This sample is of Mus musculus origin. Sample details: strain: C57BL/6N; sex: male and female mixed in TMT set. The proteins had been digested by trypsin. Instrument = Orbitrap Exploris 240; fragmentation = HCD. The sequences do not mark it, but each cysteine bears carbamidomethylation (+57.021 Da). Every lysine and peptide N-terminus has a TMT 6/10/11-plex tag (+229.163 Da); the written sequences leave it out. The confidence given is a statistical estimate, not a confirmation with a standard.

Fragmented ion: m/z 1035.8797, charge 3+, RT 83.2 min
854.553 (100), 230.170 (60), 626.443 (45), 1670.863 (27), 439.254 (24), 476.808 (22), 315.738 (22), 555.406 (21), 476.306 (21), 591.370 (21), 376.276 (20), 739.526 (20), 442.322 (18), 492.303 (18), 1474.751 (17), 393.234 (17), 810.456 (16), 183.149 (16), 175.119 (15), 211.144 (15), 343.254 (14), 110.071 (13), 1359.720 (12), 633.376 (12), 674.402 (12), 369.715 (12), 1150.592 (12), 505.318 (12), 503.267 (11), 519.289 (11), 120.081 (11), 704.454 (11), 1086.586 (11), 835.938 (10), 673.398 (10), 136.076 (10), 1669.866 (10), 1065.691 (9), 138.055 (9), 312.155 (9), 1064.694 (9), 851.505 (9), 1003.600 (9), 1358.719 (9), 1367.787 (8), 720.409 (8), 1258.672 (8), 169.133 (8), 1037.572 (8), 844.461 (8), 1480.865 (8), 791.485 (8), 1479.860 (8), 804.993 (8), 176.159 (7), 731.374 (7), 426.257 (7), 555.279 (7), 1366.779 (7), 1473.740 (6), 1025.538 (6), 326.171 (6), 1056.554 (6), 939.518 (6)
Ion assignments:
y1	376.28
y2	505.32
y3	633.38
y6	1056.55
b3	503.27
b5	731.37
b6	844.46
b15++	1025.54
immonium F	120.08
intact tag	230.17
Assignment: SADEVLFSGVKEVDDFFEQEK
Certainty: 90%
Mods: only the fixed ones | Theoretical neutral mass: 3104.6162 Da | Matched intensity: 17% | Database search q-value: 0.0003 | Species: Mus musculus | Stretches of unproven order: S1-D3, E4-V5, F7-D15, F16-E18